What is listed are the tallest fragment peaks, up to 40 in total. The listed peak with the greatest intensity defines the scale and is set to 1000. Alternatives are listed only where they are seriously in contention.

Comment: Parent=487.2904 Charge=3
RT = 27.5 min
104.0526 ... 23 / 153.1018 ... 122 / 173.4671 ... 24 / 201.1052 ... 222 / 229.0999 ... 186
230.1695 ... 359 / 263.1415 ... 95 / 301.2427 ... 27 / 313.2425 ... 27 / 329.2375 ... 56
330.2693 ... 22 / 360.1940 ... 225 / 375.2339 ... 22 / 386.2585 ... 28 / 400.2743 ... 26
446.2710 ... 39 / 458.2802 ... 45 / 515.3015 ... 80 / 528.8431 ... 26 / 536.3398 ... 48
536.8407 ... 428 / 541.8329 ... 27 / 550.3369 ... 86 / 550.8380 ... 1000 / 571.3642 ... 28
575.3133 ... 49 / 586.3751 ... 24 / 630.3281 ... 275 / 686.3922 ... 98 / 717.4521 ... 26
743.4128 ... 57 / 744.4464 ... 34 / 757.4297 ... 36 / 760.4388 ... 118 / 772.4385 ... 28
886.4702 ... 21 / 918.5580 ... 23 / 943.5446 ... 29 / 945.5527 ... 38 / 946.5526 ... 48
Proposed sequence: (+229.16)-VADDLK(+229.16)PML
Reliability: 0.99
Other possibilities: none close
Mods: a TMT 6/10/11-plex tag on the N-terminus and a TMT 6/10/11-plex tag on K6
Chemical formula: C60[13C]8H116N12[15N]2O18S
Calculated mass: 1458.8522 Da
Precursor mass error: -1.9 ppm
Explained intensity: 66%
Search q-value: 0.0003
Neutral mass: 1458.849 Da
Order taken from the database: M8-L9
Identified fragments:
550.84 b6^2
230.17 cleaved tag
630.33 b4
360.19 y3
201.11 internal PM-CO
229.10 internal PM
263.14 y2
515.30 b3
743.41 b5
329.24 b1
945.55 y6
541.83 b6-H2O^2
301.24 a1
400.27 b2
717.45 y4
586.38 internal DLK(+229.16)
104.05 immonium M

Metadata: The sample was obtained from Thermochaetoides thermophila. Sample conditions: strain: CGMCC 3.17990; material: mycelium; medium: CCM medium; time: 3 days growth; temperature: 30, 50 and 55 °C mixed in one TMT set; fraction: 1. Digest: trypsin. MS instrument: Q Exactive Plus | fragmentation: HCD.